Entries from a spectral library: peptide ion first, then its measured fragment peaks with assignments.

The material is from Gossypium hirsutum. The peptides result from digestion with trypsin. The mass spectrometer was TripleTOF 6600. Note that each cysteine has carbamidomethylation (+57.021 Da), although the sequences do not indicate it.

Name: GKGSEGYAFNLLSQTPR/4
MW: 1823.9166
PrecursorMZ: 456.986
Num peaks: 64
120.0770 21
129.1020 13
136.0740 50 Y immonium
219.1180 10
239.1610 16
255.1440 13 y2-NH3
262.1120 10
262.1250 10
272.1780 10
294.6700 11
326.1520 16
326.1620 30
371.2310 9
373.2200 9 y3
373.2310 11
399.2760 10
446.2370 13 internal-AFNL
447.2460 9
453.3470 7
501.2610 10
501.2680 10
501.2830 26 y4
516.2280 10
516.2500 14 b6
553.2740 10
588.2840 10
588.2920 57
588.3080 100 y5
588.3170 80
588.3350 16
588.3450 13
588.3610 10
633.2920 11
665.3030 16
679.2990 11
679.3090 22 b7
679.3230 16
679.3420 7
701.3680 11
701.3820 8
701.3910 11
701.3970 8 y6
701.4020 8
749.3950 8
749.4130 13
750.3280 16 b8
750.3590 16
805.3350 11
1011.4250 12
1011.4470 9 b10
1011.4700 9
1011.4790 14
1055.9930 9
1057.6010 19
1075.5861 15 y9
1124.4950 10
1124.5090 10
1124.5433 24 b11
1124.5760 21
1128.6240 21 y10-H2O
1146.6100 10 y10
1206.4170 10
1476.4399 10
1753.2980 23
Reliability: very high

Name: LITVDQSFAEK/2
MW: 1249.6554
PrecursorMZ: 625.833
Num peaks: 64
173.1290 2
173.1360 2
187.1110 2
199.1710 3
199.1800 39 a2
199.1970 3
227.1680 8
227.1780 28 b2
227.1950 2
316.1420 2
328.2180 4
328.2240 4 b3
328.2370 3
401.1760 3
429.2690 2
462.2250 2 y8 2+
512.7590 7 y9 2+
551.2850 5
551.2930 4
551.3030 3
581.3040 2 y5
602.8420 2
616.8130 2
616.8370 7 p-H2O 2+
618.3160 2
678.2950 2
709.3440 5
709.3560 4 y6
709.3730 2
735.3950 2
735.4310 2
824.3400 5
824.3560 10
824.3730 16 y7
824.3900 8
824.4070 7
824.4400 6
834.4960 3
834.5110 2
923.4110 2
923.4320 12
923.4540 13 y8
923.4820 5
974.4380 2
1006.5010 2 y9-H2O
1024.4060 3
1024.4280 8
1024.4561 27
1024.4910 100 y9
1024.5179 50
1024.5660 8
1025.4780 2
1137.5630 6 y10
1137.6040 4
1232.6460 5
1232.6851 5
1232.7150 4
1250.2660 4
1250.5580 3
1250.6230 8
1250.6550 17
1250.6820 12
1250.7440 3
2047.2889 3
Reliability: very high